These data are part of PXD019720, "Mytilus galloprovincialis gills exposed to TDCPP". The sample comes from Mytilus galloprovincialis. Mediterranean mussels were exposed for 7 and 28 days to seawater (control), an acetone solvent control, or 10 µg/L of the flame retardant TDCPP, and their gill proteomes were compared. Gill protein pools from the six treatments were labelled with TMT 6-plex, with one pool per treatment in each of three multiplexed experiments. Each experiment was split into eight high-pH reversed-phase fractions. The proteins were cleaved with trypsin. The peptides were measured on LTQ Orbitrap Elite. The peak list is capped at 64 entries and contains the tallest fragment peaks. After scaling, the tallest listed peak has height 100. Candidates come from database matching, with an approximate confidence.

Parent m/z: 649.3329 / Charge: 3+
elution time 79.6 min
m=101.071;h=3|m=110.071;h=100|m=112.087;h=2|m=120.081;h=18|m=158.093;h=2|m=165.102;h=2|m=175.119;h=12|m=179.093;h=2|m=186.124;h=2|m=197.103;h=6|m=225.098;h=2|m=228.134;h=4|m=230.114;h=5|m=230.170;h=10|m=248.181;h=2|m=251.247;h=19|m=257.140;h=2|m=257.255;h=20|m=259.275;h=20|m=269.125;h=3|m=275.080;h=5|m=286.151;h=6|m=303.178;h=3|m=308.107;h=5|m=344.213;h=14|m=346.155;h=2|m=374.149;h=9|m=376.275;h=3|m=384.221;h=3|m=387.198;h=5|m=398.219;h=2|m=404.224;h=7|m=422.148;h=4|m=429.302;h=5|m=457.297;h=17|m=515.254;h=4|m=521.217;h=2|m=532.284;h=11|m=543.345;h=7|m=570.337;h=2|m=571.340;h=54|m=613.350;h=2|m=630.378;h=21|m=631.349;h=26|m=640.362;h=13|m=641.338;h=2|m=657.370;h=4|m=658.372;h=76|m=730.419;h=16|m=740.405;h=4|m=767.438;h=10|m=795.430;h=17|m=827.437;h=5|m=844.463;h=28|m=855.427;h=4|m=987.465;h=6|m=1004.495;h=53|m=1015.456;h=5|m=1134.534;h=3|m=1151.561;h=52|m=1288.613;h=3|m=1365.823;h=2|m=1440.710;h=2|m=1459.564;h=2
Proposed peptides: {"[+229.1629]-NLNSHFC[+57.0215]NVVQTQR": "99%"}
PTMs: a TMT 6/10/11-plex tag on the N-terminus and carbamidomethylation on C7; Elemental formula: C79[13C]4H133N26[15N]O25S; Monoisotopic mass: 1944.9791 Da; Source protein: Arfaptin (MGAL_10B009913, A0A8B6EKJ7); Residues: 159-172; Organism: Mytilus galloprovincialis; Stretches of unproven order: none
Fragment ions:
m=101.071;h=3 (imm Q)|m=110.071;h=100 (imm H)|m=112.087;h=2 (imm R-NH3)|m=120.081;h=18 (imm F)|m=158.093;h=2 (y1-NH3)|m=165.102;h=2 (unassigned)|m=175.119;h=12 (y1)|m=179.093;h=2 (unassigned)|m=186.124;h=2 (unassigned)|m=197.103;h=6 (internal SH-CO)|m=225.098;h=2 (internal SH)|m=228.134;h=4 (internal LN)|m=230.114;h=5 (internal QT)|m=230.170;h=10 (cleaved tag)|m=248.181;h=2 (unassigned)|m=251.247;h=19 (unassigned)|m=257.140;h=2 (unassigned)|m=257.255;h=20 (unassigned)|m=259.275;h=20 (unassigned)|m=269.125;h=3 (unassigned)|m=275.080;h=5 (internal C[+57.0215]N)|m=286.151;h=6 (y2-NH3)|m=303.178;h=3 (y2)|m=308.107;h=5 (internal FC[+57.0215])|m=344.213;h=14 (b1)|m=346.155;h=2 (unassigned)|m=374.149;h=9 (internal C[+57.0215]NV)|m=376.275;h=3 (unassigned)|m=384.221;h=3 (unassigned)|m=387.198;h=5 (y3-NH3)|m=398.219;h=2 (b5^2)|m=404.224;h=7 (y3)|m=422.148;h=4 (internal FC[+57.0215]N)|m=429.302;h=5 (a2)|m=457.297;h=17 (b2)|m=515.254;h=4 (y4-NH3)|m=521.217;h=2 (internal FC[+57.0215]NV)|m=532.284;h=11 (y4)|m=543.345;h=7 (a3)|m=570.337;h=2 (unassigned)|m=571.340;h=54 (b3)|m=613.350;h=2 (unassigned)|m=630.378;h=21 (a4)|m=631.349;h=26 (y5)|m=640.362;h=13 (b4-H2O)|m=641.338;h=2 (unassigned)|m=657.370;h=4 (unassigned)|m=658.372;h=76 (b4)|m=730.419;h=16 (y6)|m=740.405;h=4 (unassigned)|m=767.438;h=10 (a5)|m=795.430;h=17 (b5)|m=827.437;h=5 (y7-NH3)|m=844.463;h=28 (y7)|m=855.427;h=4 (unassigned)|m=987.465;h=6 (y8-NH3)|m=1004.495;h=53 (y8)|m=1015.456;h=5 (unassigned)|m=1134.534;h=3 (y9-NH3)|m=1151.561;h=52 (y9)|m=1288.613;h=3 (y10)|m=1365.823;h=2 (unassigned)|m=1440.710;h=2 (unassigned)|m=1459.564;h=2 (unassigned)